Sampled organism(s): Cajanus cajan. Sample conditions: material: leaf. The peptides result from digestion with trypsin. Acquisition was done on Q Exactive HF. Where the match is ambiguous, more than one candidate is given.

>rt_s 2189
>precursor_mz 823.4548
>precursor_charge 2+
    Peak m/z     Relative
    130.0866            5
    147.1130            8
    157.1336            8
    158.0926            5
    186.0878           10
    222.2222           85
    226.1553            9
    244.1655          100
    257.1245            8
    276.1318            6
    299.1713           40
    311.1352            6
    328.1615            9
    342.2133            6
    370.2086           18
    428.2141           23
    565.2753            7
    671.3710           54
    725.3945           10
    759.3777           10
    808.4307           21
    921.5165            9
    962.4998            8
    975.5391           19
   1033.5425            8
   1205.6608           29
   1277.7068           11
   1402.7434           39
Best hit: ALNAAGQVIHPSKDPK
Estimated confidence: 99%
Runners-up: none
PTMs: none; Formula: C72H120N22O22; Calculated mass: 1644.8948 Da; Mass error: +0.2 ppm; Share of listed intensity explained: 75%; Bond coverage: 8 of 15; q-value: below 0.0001; Protein match: FGGY carbohydrate kinase domain-containing protein (KK1_003708, A0A151SRN4); Protein positions: 553-568; Species: Cajanus cajan; Order not fixed by the main ion series: A1-N3, G6-V8, P11-D14
Identified fragments:
130.09 → y(1)-NH3
147.11 → y(1)
157.13 → a(2)
158.09 → int NA-CO
186.09 → int NA
226.16 → y(2)-H2O
244.17 → y(2)
257.12 → int NAA
299.17 → b(3)
328.16 → int AAGQ
342.21 → a(4)
370.21 → b(4)
428.21 → int PSKD
671.37 → y(6)
725.39 → b(8)
808.43 → y(7)
921.52 → y(8)
975.54 → b(10)
1205.66 → y(11)
1402.74 → b(14)